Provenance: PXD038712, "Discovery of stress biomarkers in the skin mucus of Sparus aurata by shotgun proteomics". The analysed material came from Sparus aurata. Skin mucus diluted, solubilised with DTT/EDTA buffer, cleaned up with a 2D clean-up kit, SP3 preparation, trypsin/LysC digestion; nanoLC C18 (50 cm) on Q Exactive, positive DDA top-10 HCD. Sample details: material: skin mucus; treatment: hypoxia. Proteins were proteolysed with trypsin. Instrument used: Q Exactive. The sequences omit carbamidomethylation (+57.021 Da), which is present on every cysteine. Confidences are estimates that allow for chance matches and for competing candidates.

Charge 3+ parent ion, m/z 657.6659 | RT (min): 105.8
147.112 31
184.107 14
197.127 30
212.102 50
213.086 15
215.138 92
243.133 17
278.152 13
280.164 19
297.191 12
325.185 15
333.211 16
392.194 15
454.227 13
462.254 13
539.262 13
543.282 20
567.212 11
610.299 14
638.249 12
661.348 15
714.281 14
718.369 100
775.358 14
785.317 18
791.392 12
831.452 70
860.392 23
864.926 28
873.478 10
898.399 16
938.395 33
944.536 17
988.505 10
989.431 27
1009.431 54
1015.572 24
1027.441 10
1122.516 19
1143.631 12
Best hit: ELFDDAHQAILGAQESVK
Conf.: 99%
Elemental formula: C86H135N23O30; Backbone bonds with an ion: 11 of 17; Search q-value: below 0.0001; Protein: glutathione transferase (gstt1b, A0A671UWT7); Residues: 205-222; Species: Sparus aurata; Measured neutral mass: 1969.976 Da; Order not shown by the fragments: E1-L2, D4-H7, A13-Q14, S16-V17
Annotated peaks:
147.112 y1 +K
333.211 y3 +SV
462.254 y4 +E
661.348 y6 +AQ
718.369 y7 +G
831.452 y8 +L
944.536 y9 +I
1015.572 y10 +A
1143.631 y11 +Q
791.392 y15++
864.926 y16++ +F
243.133 b2 +EL
1027.441 b9
938.395 b8-H2O
1009.431 b9-H2O
1122.516 b10-H2O
215.138 a2